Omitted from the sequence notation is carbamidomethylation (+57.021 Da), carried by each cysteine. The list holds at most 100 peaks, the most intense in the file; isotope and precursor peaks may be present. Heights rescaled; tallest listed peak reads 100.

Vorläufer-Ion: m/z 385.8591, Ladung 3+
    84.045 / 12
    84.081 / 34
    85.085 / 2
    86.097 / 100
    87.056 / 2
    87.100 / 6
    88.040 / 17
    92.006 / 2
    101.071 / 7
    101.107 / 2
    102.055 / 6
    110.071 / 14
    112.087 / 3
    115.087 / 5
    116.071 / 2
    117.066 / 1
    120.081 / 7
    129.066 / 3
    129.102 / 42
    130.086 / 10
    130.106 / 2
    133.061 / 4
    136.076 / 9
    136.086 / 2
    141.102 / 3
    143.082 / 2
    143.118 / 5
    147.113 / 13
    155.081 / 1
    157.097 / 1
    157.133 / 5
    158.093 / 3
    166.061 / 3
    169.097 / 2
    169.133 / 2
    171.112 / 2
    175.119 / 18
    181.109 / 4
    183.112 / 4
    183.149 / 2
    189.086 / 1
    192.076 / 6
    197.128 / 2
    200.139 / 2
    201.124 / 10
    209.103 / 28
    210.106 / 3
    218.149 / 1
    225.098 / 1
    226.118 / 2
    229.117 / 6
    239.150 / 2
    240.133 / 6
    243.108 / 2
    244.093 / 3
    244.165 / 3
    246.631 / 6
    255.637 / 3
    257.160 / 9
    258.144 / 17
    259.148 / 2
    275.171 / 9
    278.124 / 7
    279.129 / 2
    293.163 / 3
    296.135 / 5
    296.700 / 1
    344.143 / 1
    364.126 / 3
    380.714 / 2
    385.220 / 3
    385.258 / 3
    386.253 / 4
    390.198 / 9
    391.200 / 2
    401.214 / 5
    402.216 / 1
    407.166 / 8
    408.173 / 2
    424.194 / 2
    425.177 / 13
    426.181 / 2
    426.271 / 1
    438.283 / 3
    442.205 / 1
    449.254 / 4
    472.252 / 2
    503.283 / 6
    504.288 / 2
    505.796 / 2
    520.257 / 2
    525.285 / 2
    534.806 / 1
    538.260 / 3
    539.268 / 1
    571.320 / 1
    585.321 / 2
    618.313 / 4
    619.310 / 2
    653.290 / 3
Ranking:
1. AHSEIDLDQK, probability 99%
Mods: none; Molecular formula: C48H78N14O19; Intensity explained: 71%; Bonds covered: 8 of 9; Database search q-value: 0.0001; Organism: Phaeocystis antarctica; Measured neutral mass: 1154.555 Da; Order not fixed by the main ion series: A1-H2
Peak annotations: 84.045 = immonium E-H2O | 84.081 = immonium K-NH3 | 85.085 = immonium K-NH3 isotope | 86.097 = immonium L/I | 87.100 = immonium L/I isotope | 88.040 = immonium D | 101.071 = immonium Q | 101.107 = immonium K | 102.055 = immonium E | 110.071 = immonium H | 129.102 = y1-H2O | 130.086 = y1-NH3 | 130.106 = y1-H2O isotope | 147.113 = y1 | 181.109 = a2 | 201.124 = int. ID-CO | 209.103 = b2 | 210.106 = b2 isotope | 225.098 = int. HS | 229.117 = int. ID | 244.093 = int. DQ | 257.160 = y2-H2O | 258.144 = y2-NH3 | 259.148 = y2-NH3 isotope | 275.171 = y2 | 278.124 = b3-H2O | 279.129 = b3-H2O isotope | 296.135 = b3 | 344.143 = int. DLD | 390.198 = y3 | 391.200 = y3 isotope | 407.166 = b4-H2O | 408.173 = b4-H2O isotope | 425.177 = b4 | 426.181 = b4 isotope | 503.283 = y4 | 504.288 = y4 isotope | 538.260 = b5 | 539.268 = b5 isotope | 618.313 = y5 | 653.290 = b6

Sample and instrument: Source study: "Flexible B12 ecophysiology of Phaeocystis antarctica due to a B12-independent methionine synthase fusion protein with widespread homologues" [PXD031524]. The material is from Phaeocystis antarctica. Cleaved with trypsin. Instrument used: Q Exactive.